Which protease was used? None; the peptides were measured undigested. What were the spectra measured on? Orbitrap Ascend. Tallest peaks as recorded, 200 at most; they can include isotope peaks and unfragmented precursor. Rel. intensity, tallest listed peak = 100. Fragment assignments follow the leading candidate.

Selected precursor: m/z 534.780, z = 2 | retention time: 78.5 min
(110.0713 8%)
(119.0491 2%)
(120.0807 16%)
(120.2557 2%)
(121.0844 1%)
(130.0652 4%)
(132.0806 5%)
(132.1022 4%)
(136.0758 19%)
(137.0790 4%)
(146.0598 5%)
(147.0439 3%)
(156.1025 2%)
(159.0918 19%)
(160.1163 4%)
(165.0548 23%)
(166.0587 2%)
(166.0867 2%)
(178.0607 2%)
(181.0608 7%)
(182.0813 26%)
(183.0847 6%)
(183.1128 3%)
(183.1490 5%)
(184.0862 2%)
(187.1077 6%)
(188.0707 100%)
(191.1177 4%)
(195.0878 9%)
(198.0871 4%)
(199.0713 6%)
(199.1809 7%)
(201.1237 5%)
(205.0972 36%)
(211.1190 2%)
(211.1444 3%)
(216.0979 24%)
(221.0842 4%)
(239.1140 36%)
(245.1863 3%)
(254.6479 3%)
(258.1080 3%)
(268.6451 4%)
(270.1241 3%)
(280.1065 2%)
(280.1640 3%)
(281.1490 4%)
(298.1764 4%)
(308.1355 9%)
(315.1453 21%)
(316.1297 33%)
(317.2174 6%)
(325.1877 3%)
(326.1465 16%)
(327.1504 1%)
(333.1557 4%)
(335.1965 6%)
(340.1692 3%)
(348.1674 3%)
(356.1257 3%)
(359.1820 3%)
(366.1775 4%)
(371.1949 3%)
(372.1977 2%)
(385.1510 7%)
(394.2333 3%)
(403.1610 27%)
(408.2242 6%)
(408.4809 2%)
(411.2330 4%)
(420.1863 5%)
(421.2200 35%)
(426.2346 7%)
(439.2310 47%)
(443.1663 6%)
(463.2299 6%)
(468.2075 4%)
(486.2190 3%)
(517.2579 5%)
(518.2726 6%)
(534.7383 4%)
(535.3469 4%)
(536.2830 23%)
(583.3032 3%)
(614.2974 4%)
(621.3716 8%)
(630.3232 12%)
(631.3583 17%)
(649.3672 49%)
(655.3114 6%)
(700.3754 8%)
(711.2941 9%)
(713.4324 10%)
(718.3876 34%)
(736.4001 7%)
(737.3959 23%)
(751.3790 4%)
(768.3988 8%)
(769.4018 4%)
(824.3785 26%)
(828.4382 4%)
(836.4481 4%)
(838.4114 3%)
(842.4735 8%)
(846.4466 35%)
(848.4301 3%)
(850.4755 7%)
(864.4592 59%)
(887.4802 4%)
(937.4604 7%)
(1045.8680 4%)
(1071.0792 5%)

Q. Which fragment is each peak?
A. 205.0972 = y1 +W | 333.1557 = y2 +Q | 420.1863 = y3 +S | 630.3232 = y5 +PI | 239.1140 = b2 +TH | 326.1465 = b3 +S | 439.2310 = b4 +L | 268.6451 = b5++ +P | 649.3672 = b6 +I | 325.1877 = b6++ | 736.4001 = b7 +S | 864.4592 = b8 +Q | 315.1453 = y2-H2O | 316.1297 = y2-NH3 | 403.1610 = y3-NH3 | 308.1355 = b3-H2O | 421.2200 = b4-H2O | 518.2726 = b5-H2O | 631.3583 = b6-H2O | 718.3876 = b7-H2O | 846.4466 = b8-H2O | 211.1190 = a2 | 411.2330 = a4 | 621.3716 = a6 | 183.1128 = int SL-H2O | 183.1490 = int LP-CO | 198.0871 = int SQ-H2O | 201.1237 = int SL | 211.1444 = int LP | 216.0979 = int SQ | 280.1640 = int SLP-H2O | 298.1764 = int SLP | 426.2346 = int PISQ | 110.0713 = imm H | 159.0918 = imm W | 327.1504 = b3 isotope

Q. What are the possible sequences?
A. THSLPISQW - secure

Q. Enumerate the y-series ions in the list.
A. y1, y2, y3 and y5.